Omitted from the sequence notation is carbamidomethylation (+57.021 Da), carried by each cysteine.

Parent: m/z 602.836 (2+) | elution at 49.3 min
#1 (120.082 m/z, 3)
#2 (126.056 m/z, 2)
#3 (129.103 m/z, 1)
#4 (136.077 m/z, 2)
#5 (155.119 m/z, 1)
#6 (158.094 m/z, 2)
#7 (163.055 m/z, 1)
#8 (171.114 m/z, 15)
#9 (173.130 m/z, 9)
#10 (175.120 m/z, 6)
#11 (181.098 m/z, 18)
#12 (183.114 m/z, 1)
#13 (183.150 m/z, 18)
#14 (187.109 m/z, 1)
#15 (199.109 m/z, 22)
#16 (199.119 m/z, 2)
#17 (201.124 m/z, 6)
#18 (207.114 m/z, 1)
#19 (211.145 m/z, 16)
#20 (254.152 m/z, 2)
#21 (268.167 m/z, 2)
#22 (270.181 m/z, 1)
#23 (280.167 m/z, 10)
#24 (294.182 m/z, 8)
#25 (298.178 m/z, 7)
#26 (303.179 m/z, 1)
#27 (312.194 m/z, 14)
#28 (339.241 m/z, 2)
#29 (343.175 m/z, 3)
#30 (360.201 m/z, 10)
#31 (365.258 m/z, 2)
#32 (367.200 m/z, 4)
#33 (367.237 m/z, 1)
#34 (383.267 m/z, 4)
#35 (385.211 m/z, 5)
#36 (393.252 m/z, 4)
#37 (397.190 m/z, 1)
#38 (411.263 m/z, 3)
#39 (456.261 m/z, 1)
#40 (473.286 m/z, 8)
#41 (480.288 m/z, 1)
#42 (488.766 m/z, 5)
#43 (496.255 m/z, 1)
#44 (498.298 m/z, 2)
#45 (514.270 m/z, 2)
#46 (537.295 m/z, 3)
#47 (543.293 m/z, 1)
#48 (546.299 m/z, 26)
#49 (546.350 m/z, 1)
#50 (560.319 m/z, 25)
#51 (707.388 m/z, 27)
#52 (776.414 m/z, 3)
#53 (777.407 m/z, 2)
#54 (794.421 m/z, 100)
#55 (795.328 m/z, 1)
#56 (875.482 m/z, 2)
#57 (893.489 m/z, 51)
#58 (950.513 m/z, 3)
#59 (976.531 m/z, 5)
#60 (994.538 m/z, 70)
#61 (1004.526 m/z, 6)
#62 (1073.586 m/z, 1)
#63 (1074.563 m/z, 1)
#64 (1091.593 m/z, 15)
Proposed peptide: LPTVSFSLGGAR - 99%
Elemental formula: C54H89N15O16
Explained intensity: 92%
Cleavages seen: 10 of 11
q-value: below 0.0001
Protein: Lysosomal aspartic protease (LOC113500335, A0A7E5W890)
Ions assigned:
#1 (120.082 m/z, 3) = imm(F)
#2 (126.056 m/z, 2) = ?
#3 (129.103 m/z, 1) = ?
#4 (136.077 m/z, 2) = ?
#5 (155.119 m/z, 1) = ?
#6 (158.094 m/z, 2) = y1-NH3
#7 (163.055 m/z, 1) = ?
#8 (171.114 m/z, 15) = internal-LG
#9 (173.130 m/z, 9) = internal-TV-CO
#10 (175.120 m/z, 6) = y1
#11 (181.098 m/z, 18) = internal-PT-H2O
#12 (183.114 m/z, 1) = internal-TV-H2O
#13 (183.150 m/z, 18) = a2
#14 (187.109 m/z, 1) = internal-VS
#15 (199.109 m/z, 22) = internal-PT
#16 (199.119 m/z, 2) = ?
#17 (201.124 m/z, 6) = internal-TV
#18 (207.114 m/z, 1) = ?
#19 (211.145 m/z, 16) = b2
#20 (254.152 m/z, 2) = ?
#21 (268.167 m/z, 2) = ?
#22 (270.181 m/z, 1) = ?
#23 (280.167 m/z, 10) = internal-PTV-H2O
#24 (294.182 m/z, 8) = b3-H2O
#25 (298.178 m/z, 7) = internal-PTV
#26 (303.179 m/z, 1) = y3
#27 (312.194 m/z, 14) = b3
#28 (339.241 m/z, 2) = ?
#29 (343.175 m/z, 3) = y4-NH3
#30 (360.201 m/z, 10) = y4
#31 (365.258 m/z, 2) = ?
#32 (367.200 m/z, 4) = ?
#33 (367.237 m/z, 1) = ?
#34 (383.267 m/z, 4) = a4
#35 (385.211 m/z, 5) = internal-PTVS
#36 (393.252 m/z, 4) = b4-H2O
#37 (397.190 m/z, 1) = ?
#38 (411.263 m/z, 3) = b4
#39 (456.261 m/z, 1) = y5-NH3
#40 (473.286 m/z, 8) = y5
#41 (480.288 m/z, 1) = b5-H2O
#42 (488.766 m/z, 5) = y10-H2O 2+
#43 (496.255 m/z, 1) = ?
#44 (498.298 m/z, 2) = b5
#45 (514.270 m/z, 2) = ?
#46 (537.295 m/z, 3) = y11-H2O 2+
#47 (543.293 m/z, 1) = y6-NH3
#48 (546.299 m/z, 26) = y11 2+
#49 (546.350 m/z, 1) = ?
#50 (560.319 m/z, 25) = y6
#51 (707.388 m/z, 27) = y7
#52 (776.414 m/z, 3) = y8-H2O
#53 (777.407 m/z, 2) = ?
#54 (794.421 m/z, 100) = y8
#55 (795.328 m/z, 1) = ?
#56 (875.482 m/z, 2) = y9-H2O
#57 (893.489 m/z, 51) = y9
#58 (950.513 m/z, 3) = ?
#59 (976.531 m/z, 5) = y10-H2O
#60 (994.538 m/z, 70) = y10
#61 (1004.526 m/z, 6) = ?
#62 (1073.586 m/z, 1) = y11-H2O
#63 (1074.563 m/z, 1) = y11-NH3
#64 (1091.593 m/z, 15) = y11

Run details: Sample organism: Trichoplusia ni. Sample details: strain: High Five cells; material: purified recombinant human UBR4/KCMF1/CALM1 complex with copurified insect proteins; extract: HisTrap affinity and size-exclusion purification. Digestion enzyme: trypsin. The instrument was Orbitrap Exploris 480, and the fragmentation method was HCD.